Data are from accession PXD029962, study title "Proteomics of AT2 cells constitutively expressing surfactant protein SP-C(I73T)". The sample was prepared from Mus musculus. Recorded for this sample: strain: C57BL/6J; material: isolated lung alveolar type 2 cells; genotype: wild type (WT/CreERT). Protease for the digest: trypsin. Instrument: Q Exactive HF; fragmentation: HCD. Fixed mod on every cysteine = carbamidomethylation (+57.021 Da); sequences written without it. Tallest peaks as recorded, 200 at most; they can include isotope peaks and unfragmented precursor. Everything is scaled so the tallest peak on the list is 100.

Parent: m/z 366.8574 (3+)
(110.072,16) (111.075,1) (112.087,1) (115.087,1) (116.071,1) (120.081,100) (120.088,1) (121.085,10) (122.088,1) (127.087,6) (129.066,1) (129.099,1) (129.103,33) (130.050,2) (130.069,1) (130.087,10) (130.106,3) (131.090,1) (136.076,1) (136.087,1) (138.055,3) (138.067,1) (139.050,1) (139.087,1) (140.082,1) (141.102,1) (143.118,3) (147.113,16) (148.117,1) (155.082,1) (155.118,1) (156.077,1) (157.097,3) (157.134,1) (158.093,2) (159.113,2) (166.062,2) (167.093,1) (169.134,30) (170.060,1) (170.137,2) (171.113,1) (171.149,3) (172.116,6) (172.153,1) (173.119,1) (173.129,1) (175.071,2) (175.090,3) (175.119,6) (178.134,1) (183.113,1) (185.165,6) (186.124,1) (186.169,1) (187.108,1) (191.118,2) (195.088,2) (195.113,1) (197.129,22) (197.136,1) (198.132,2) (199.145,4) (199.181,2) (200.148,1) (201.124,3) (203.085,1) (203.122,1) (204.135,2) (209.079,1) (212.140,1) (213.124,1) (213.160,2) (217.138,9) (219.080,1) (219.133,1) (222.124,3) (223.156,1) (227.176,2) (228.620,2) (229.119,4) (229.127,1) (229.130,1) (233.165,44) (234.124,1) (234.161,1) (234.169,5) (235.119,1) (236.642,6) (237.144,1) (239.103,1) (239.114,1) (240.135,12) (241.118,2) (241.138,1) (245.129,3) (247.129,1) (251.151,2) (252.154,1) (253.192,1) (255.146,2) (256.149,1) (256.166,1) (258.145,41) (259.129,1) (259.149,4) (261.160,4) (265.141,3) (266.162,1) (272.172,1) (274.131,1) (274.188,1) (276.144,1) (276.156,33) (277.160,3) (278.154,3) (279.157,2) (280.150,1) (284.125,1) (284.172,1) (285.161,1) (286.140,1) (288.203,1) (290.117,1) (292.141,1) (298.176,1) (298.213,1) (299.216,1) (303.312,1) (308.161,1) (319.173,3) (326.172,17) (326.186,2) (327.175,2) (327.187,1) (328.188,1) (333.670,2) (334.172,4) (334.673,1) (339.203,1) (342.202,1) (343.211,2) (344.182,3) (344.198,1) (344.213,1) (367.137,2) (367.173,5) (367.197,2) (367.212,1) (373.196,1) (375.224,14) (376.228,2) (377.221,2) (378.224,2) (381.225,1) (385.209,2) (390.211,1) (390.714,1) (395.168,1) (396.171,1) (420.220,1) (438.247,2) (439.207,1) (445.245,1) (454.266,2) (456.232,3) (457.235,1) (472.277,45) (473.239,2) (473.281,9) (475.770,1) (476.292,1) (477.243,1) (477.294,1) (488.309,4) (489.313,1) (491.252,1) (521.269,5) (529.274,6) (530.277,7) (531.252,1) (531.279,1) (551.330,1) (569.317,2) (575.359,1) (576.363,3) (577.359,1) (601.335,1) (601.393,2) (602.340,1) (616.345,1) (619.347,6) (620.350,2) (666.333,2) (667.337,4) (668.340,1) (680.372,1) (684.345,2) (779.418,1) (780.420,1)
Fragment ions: 175.119: y1, 319.173: y3, 456.232: y4, 228.620: y4 2+, 569.317: y5, 285.161: y5 2+, 684.345: y6, 158.093: y1-NH3, 439.207: y4-NH3, 276.156: y5-H2O 2+, 666.333: y6-H2O, 333.670: y6-H2O 2+, 779.418: y7-H2O, 390.211: y7-H2O 2+, 284.125: b3-H2O, 175.071: a2, 110.072: H immonium, 112.087: R-NH3 immonium, 111.075: H immonium M+1, 390.714: y7-H2O 2+ M+1, 457.235: y4 M+1
Match: DSVLDIHGSR, high
Modifications: none; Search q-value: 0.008; Residues the ladder does not order: D1-L4, G8-S9
Likely co-fragmented peptide: AM[Oxidation]AMELGPHK [z=3] - 147.113: y1, 219.080: b2, 284.172: y2, 290.117: b3, 381.225: y3, 438.247: y4, 551.330: y5, 680.372: y6